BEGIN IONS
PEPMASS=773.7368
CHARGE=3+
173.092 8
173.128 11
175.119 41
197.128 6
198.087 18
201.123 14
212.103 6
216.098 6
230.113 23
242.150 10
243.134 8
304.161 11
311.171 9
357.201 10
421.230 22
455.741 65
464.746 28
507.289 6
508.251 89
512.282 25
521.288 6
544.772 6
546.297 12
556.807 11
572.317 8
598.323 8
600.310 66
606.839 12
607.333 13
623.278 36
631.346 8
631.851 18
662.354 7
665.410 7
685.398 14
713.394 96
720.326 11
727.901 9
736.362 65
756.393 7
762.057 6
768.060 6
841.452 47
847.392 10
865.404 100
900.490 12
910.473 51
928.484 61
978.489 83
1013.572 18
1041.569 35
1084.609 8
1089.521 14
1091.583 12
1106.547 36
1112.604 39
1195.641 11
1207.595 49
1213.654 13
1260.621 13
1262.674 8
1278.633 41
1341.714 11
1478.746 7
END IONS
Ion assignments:
m/z 175.12: y(1) +R
m/z 304.16: y(2) +E
m/z 508.25: y(4) +GF
m/z 623.28: y(5) +D
m/z 736.36: y(6) +L
m/z 865.40: y(7) +E
m/z 978.49: y(8) +L
m/z 1106.55: y(9) +Q
m/z 1207.60: y(10) +T
m/z 1278.63: y(11) +A
m/z 1478.75: y(13) +SL
m/z 600.31: b(5)
m/z 713.39: b(6) +I
m/z 357.20: b(6)(2+)
m/z 841.45: b(7) +Q
m/z 421.23: b(7)(2+)
m/z 928.48: b(8) +S
m/z 464.75: b(8)(2+)
m/z 1041.57: b(9) +L
m/z 521.29: b(9)(2+)
m/z 1112.60: b(10) +A
m/z 556.81: b(10)(2+)
m/z 1213.65: b(11) +T
m/z 607.33: b(11)(2+)
m/z 1341.71: b(12) +Q
m/z 727.90: b(13)(2+) +L
m/z 847.39: y(7)-H2O
m/z 1089.52: y(9)-NH3
m/z 544.77: y(9)-H2O(2+)
m/z 1260.62: y(11)-H2O
m/z 910.47: b(8)-H2O
m/z 455.74: b(8)-H2O(2+)
m/z 512.28: b(9)-H2O(2+)
m/z 1195.64: b(11)-H2O
m/z 598.32: b(11)-H2O(2+)
m/z 662.35: b(12)-H2O(2+)
m/z 572.32: a(5)
m/z 685.40: a(6)
m/z 900.49: a(8)
m/z 1013.57: a(9)
m/z 1084.61: a(10)
m/z 768.06: parent-NH3(3+)
m/z 173.09: internal AT
m/z 173.13: internal SL-CO
m/z 198.09: internal QS-H2O
m/z 201.12: internal SL
m/z 212.10: internal TQ-H2O
m/z 216.10: internal QS
m/z 230.11: internal TQ
m/z 242.15: internal IQ
m/z 243.13: internal LE
Suggested sequence: [Carbamidomethyl]-ARDSLIQSLATQLELDGFER
Reliability: 50%
Next best: ARD[Carbamidomethyl]SLIQSLATQLELDGFER, 15%
Too few site-determining ions to place the modification firmly.
Precursor neutral mass: 2318.189 Da

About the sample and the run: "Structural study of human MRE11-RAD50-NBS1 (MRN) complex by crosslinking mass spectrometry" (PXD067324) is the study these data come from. Organism of origin: Homo sapiens. Sample details: material: purified recombinant MRN complex with ATM and DNA; strain: Expi293F (expression host); treatment: BS3 crosslinking with 80 bp dsDNA, ATP and ATM; extract: in-gel trypsin digest. The enzyme used for digestion was trypsin. Mass spectrometer: Orbitrap Exploris 480. Multiply charged fragments may be listed at their singly charged m/z, since the data were charge-deconvoluted.